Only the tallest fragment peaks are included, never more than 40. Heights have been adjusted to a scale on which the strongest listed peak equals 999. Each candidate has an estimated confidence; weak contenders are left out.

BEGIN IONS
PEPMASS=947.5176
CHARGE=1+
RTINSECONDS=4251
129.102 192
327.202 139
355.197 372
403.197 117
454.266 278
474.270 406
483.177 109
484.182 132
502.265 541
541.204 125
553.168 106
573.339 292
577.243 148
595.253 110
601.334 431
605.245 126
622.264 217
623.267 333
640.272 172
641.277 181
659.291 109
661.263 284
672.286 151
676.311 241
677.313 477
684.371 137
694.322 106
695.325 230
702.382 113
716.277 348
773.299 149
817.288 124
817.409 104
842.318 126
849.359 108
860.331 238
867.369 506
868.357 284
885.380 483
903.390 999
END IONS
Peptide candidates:
1. FPTGVVTNL, highly likely
Molecular formula: C44H70N10O13
Precursor error: -2.2 ppm
Backbone bonds with an ion: 4 of 8
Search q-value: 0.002
Source protein: Teneurin-3 (TENM3, Q9P273)
Taxon: Homo sapiens
Precursor neutral mass: 946.510 Da
Stretches of unproven order: F1-G4, N8-L9
Fragment annotation: 502.265 -> b5 | 601.334 -> b6 | 474.270 -> a5 | 573.339 -> a6 | 684.371 -> b7-H2O | 403.197 -> b4 | 702.382 -> b7

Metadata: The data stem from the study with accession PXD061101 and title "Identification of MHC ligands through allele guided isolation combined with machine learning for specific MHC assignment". The sample derives from Homo sapiens. The study tests how the acetonitrile concentration used to elute MHC class I ligands from C18 cartridges changes which ligands are recovered, including modified peptides and allele-specific ligands. Immunoprecipitated MHC eluates from one cell line lysate were split and eluted with 5%, 20%, 35%, 50% acetonitrile or a sequential mix. The data also support a new MHC class I ligand prediction algorithm. W6/32 immunoprecipitation of MHC class I from CHAPS lysates, TFA elution, split onto C18 Sep-Pak with 5/20/35/50% ACN or sequential elution, C18 desalting; nanoLC (EASY-nLC 1200, C18-AQ, 44 min) on Orbitrap Exploris 480 / Q Exactive, DDA. Recorded for this sample: strain: LP-1; material: cell line MHC class I immunopeptides; extract: sequential acetonitrile elution (mix). Was there a digestion step? No, the peptides were measured without protease treatment. How were the ions fragmented? By HCD.